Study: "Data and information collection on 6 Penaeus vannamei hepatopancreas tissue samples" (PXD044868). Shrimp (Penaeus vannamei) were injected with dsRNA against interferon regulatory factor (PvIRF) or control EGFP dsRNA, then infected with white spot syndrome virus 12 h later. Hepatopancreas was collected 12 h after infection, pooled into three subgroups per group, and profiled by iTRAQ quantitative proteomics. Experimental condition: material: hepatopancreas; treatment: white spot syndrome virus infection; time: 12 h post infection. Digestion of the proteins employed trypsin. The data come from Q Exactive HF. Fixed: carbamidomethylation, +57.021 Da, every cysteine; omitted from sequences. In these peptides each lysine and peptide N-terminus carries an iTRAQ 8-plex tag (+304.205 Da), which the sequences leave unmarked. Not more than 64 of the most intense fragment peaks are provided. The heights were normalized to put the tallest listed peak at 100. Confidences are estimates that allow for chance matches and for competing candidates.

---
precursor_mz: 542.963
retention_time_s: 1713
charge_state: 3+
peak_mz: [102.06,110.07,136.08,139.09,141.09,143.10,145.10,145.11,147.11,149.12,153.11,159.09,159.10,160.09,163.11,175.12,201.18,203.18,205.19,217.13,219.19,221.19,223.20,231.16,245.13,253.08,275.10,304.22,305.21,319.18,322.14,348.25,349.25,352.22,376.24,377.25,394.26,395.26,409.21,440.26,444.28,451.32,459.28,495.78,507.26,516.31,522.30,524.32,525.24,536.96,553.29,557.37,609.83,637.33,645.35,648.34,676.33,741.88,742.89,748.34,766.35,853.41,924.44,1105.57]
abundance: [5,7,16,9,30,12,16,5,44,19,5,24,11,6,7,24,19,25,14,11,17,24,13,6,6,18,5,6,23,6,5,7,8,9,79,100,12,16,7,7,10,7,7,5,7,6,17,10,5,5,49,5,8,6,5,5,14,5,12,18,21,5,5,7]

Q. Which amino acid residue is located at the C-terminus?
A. Arginine [R].

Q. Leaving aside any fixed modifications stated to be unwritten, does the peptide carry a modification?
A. Modifications to report: none.

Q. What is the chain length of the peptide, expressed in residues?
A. 11 residues.

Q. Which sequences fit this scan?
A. RIEASEDIAYR
P(correct): 0.99

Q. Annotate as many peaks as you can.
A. E immonium = 102.06; Y immonium = 136.08; y1 = 175.12; b1^2 = 231.16; b3^2 = 352.22; y3 = 409.21; b6^2 = 495.78; y4 = 522.30; parent-H2O^3 = 536.96; b7^2 = 553.29; b2-NH3 = 557.37; b8^2 = 609.83; y5 = 637.33; b9^2 = 645.35; y7 = 853.41; y8 = 924.44; b7 = 1105.57

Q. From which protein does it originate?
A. Prohibitin (C7M84_020176, A0A3R7QAS4), residues 259 to 269; it is shared, with other genes numbering 2.